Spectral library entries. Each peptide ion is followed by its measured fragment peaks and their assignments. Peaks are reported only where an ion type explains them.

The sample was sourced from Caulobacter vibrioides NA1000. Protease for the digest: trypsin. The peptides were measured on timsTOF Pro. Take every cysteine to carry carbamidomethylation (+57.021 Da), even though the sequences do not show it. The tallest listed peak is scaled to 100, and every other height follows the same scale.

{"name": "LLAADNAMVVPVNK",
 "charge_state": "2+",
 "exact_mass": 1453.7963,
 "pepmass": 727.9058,
 "peakList": [[199.179, 3, "a2"], [227.174, 6, "b2"], [261.154, 7, "y2"], [298.211, 12, "b3"], [311.172, 3, "internal-PVN"], [360.218, 6, "y3"], [369.250, 3, "b4"], [371.194, 5, "internal-LAAD"], [440.250, 6, "y4-NH3"], [457.277, 100, "y4"], [484.277, 7, "b5"], [556.345, 29, "y5"], [581.291, 11, "b6-NH3"], [598.318, 5, "b6"], [652.329, 8, "b7-NH3"], [655.413, 26, "y6"], [669.359, 9, "b7"], [783.371, 3, "b8-NH3"], [786.454, 21, "y7"], [800.393, 4, "b8"], [857.487, 23, "y8"], [899.467, 8, "b9"], [971.531, 5, "y9"], [981.520, 3, "b10-NH3"], [998.540, 9, "b10"], [1086.557, 21, "y10"], [1157.600, 18, "y11"], [1228.645, 7, "y12"], [1341.719, 4, "y13"], [1454.805, 22, "prec"]]}
Confidence in the match: 99%